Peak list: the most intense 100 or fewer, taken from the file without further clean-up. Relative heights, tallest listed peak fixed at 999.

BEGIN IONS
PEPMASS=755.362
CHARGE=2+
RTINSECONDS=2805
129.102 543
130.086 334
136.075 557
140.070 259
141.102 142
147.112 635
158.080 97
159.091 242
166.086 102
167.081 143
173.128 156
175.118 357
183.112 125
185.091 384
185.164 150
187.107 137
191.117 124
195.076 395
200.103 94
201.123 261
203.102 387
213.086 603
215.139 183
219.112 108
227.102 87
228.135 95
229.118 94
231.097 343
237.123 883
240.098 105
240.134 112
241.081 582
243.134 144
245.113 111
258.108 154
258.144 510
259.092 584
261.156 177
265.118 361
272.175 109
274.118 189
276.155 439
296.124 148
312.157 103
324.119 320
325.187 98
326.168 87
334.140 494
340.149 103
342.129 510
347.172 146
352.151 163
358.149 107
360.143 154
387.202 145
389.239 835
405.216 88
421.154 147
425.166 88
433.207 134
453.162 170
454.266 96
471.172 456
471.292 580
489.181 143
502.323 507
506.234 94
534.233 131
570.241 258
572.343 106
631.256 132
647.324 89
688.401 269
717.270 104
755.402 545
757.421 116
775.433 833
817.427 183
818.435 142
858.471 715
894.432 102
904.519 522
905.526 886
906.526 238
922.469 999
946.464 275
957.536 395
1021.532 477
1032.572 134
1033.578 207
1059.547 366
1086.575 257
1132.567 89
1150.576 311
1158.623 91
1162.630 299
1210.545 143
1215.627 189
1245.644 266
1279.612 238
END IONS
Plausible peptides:
1. ETEEVM[+15.9949]SWILEK, 99%
Modified residues: oxidation on M6
Monoisotopic mass: 1508.7069 Da
Intensity explained: 46%
Cleavages seen: 10 of 11
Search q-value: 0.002
Peptide ends: one end was not made by the enzyme
Order taken from the database: E1-T2
Peaks accounted for: y_1 +K 147.11 | y_2 +E 276.16 | y_3 +L 389.24 | y_4 +I 502.32 | y_5 +W 688.40 | y_6 +S 775.43 | y_7 +M[+15.9949] 922.47 | y_8 +V 1021.53 | y_9 +E 1150.58 | y_10 +E 1279.61 | b_2 +ET 231.10 | b_3 +E 360.14 | b_4 +E 489.18 | y_1-H2O 129.10 | y_1-NH3 130.09 | y_2-H2O 258.14 | y_6-H2O 757.42 | y_7-CH4SO 858.47 | y_8-CH4SO 957.54 | y_9-CH4SO 1086.58 | y_9-H2O 1132.57 | y_10-CH4SO 1215.63 | b_2-H2O 213.09 | b_3-H2O 342.13 | b_4-H2O 471.17 | b_5-H2O 570.24 | b_6-H2O 717.27 | a_2 203.10 | int. VM[+15.9949]S 334.14 | int. SWI 387.20 | int. M[+15.9949]SW 421.15 | int. M[+15.9949]SWI 534.23 | Imm-W 159.09

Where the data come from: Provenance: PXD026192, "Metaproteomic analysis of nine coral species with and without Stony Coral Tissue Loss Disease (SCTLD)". Conditions of this sample: organism: Meandrina meandrites; material: coral nubbin (tissue with skeleton). Proteolysis: trypsin. Run on Orbitrap Fusion Lumos.